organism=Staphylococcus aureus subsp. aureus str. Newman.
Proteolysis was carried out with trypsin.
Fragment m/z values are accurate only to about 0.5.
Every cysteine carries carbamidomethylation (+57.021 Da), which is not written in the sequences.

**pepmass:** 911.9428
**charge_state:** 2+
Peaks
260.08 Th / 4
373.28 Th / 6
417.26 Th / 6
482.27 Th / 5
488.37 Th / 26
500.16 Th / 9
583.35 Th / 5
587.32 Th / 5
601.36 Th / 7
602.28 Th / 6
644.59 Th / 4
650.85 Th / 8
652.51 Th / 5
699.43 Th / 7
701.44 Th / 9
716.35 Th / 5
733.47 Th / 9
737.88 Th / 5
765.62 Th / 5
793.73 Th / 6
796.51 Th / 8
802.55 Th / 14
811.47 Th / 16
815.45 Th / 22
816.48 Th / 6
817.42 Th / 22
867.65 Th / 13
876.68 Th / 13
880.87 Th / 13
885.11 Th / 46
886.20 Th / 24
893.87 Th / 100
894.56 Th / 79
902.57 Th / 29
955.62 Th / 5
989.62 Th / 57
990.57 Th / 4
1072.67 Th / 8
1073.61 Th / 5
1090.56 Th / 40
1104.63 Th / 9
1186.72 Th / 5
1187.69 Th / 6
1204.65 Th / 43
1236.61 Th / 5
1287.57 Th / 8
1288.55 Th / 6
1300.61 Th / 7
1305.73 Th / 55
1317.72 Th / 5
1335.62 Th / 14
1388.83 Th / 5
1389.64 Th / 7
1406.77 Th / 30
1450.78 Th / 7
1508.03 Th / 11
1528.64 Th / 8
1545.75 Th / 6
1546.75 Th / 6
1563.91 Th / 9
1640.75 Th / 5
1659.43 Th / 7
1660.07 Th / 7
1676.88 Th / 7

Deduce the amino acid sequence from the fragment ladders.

The 2+ precursor ion, m/z 911.9428, has neutral mass 1821.871 Da.

From the C-terminus, the y series, with water plus one proton (19.018) as its origin:
y(n) 373.28: +354.26 = a gap of unknown composition
y(n) 488.37: +115.09 = D
y(n) 587.32: +98.95 = V
y(n) 701.44: +114.12 = N
y(n) 815.45: +114.01 = N
y(n) 902.57: +87.12 = S
y(n) 989.62: +87.05 = S
y(n) 1090.56: +100.94 = T
y(n) 1204.65: +114.09 = N
y(n) 1305.73: +101.08 = T
y(n) 1406.77: +101.04 = T
From the final y ion to the full peptide (MH+): 416.11 = a gap of unknown composition

b series, N-terminal residue first, counted from a proton (1.007):
b(n) 417.26: +416.25 = a gap of unknown composition
b(n) 733.47: +316.21 = a gap that fits C(+57.02) + R (order open)
b(n) 1236.61: +503.14 = a gap of unknown composition
b(n) 1335.62: +99.01 = V
b(n) 1450.78: +115.16 = D
b(n) 1563.91: +113.13 = L/I
b(n) 1676.88: +112.97 = L/I
Subtract the last b ion from the whole peptide (MH+, less water): 127.99 = K/Q

That gives [416.25 Da]TTNTSSNNVDLL(K/Q); these steps do not settle the rest. I and L are not distinguished.

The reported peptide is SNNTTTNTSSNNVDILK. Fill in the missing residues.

SNNT accounts for the 416.25 gap (calc. 416.166).
Its calculated mass is 1821.870 Da, and the precursor gives 1821.871.

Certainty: 0.99
Peaks accounted for:
- 373.28: y3 +ILK
- 488.37: y4 +D
- 587.32: y5 +V
- 701.44: y6 +N
- 815.45: y7 +N
- 902.57: y8 +S
- 989.62: y9 +S
- 1090.56: y10 +T
- 1204.65: y11 +N
- 1305.73: y12 +T
- 1406.77: y13 +T
- 811.47: y15(2+) +NT
- 417.26: b4
- 733.47: b7 +TTN
- 1236.61: b12
- 1335.62: b13 +V
- 1450.78: b14 +D
- 1563.91: b15 +I
- 1676.88: b16 +L
- 1072.67: y10-18
- 1186.72: y11-18
- 1187.69: y11-17
- 1388.83: y13-18
- 802.55: y15-18(2+)
- 500.16: b5-18
- 601.36: b6-18
- 716.35: b7-17
- 817.42: b8-17
- 1104.63: b11-18
- 1317.72: b13-18
- 1545.75: b15-18